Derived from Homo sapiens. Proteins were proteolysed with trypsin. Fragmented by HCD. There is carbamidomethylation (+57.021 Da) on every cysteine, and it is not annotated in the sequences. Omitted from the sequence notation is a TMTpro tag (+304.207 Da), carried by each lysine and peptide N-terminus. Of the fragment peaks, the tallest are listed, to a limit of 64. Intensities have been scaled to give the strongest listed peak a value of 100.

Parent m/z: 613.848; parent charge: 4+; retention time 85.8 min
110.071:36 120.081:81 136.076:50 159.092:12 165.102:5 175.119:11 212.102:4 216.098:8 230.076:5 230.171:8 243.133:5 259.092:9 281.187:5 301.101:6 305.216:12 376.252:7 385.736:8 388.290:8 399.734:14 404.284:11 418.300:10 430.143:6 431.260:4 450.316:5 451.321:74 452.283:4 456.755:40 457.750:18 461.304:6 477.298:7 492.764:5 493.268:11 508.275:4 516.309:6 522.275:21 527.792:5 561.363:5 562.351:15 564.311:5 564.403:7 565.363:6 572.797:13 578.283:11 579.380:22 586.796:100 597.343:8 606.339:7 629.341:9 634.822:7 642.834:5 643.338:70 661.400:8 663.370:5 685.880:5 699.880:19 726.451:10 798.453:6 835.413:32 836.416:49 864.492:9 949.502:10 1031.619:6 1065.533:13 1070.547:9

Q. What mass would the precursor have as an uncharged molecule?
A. Applying (m/z − 1.00728) × 4 yields 2451.363 Da.

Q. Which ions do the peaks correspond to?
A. 110.07: immonium H | 120.08: immonium F | 159.09: immonium W | 216.10: internal-SQ | 243.13: internal-EL | 305.22: whole tag | 399.73: b4(2+) | 418.30: b1 | 451.32: y1 | 456.76: b5(2+) | 522.28: b6(2+) | 562.35: y2-17 | 578.28: b7-17(2+) | 579.38: y2 | 586.80: b7(2+) | 634.82: b8-17(2+) | 643.34: b8(2+) | 661.40: b3 | 699.88: b9(2+) | 726.45: y3 | 798.45: b4

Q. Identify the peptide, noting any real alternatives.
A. LGWHNMELLLSQFQK [99%]